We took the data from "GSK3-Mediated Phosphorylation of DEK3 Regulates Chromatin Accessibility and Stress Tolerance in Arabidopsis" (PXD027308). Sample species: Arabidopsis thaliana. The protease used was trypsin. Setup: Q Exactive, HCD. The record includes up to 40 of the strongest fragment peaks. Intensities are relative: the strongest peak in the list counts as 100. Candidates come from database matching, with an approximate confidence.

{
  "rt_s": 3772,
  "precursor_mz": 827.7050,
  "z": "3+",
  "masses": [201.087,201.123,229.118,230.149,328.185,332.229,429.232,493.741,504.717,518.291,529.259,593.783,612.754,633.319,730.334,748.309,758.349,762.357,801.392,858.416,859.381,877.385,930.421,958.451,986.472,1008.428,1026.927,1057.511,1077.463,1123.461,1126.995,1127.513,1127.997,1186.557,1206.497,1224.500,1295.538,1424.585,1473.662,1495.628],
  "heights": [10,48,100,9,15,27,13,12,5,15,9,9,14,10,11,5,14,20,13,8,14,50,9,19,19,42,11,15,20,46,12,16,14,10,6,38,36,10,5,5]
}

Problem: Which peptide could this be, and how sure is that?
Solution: VEVTKDEGQAEATN(+0.98)MDEDADGKK - 0.99

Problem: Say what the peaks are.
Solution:
* 201.087 = int. AE
* 201.123 = a2
* 229.118 = b2
* 230.149 = int. TK
* 328.185 = b3
* 332.229 = y3
* 429.232 = b4
* 493.741 = b9(2+)
* 504.717 = y9(2+)
* 518.291 = y5
* 529.259 = b10(2+)
* 593.783 = b11(2+)
* 612.754 = y11(2+)
* 633.319 = y6
* 748.309 = y14(2+)
* 762.357 = y7
* 801.392 = b7
* 858.416 = b8
* 859.381 = y8-H2O
* 877.385 = y8
* 986.472 = b9
* 1008.428 = y9
* 1026.927 = y19(2+)
* 1057.511 = b10
* 1077.463 = y20(2+)
* 1123.461 = y10
* 1126.995 = y21(2+)
* 1186.557 = b11
* 1206.497 = y11-H2O
* 1224.500 = y11
* 1295.538 = y12
* 1424.585 = y13
* 1473.662 = b14
* 1495.628 = y14

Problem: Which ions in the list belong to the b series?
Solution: b2, b3, b4, b7, b8, b9, b10, b11 and b14.

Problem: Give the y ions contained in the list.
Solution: y3, y5, y6, y7, y8, y9, y10, y11, y12, y13, y14, y19, y20 and y21.

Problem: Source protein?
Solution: DEK domain-containing chromatin-associated protein 3 (DEK3, Q9SUA1), residues 90 to 112 (other genes whose proteins hold it: 4).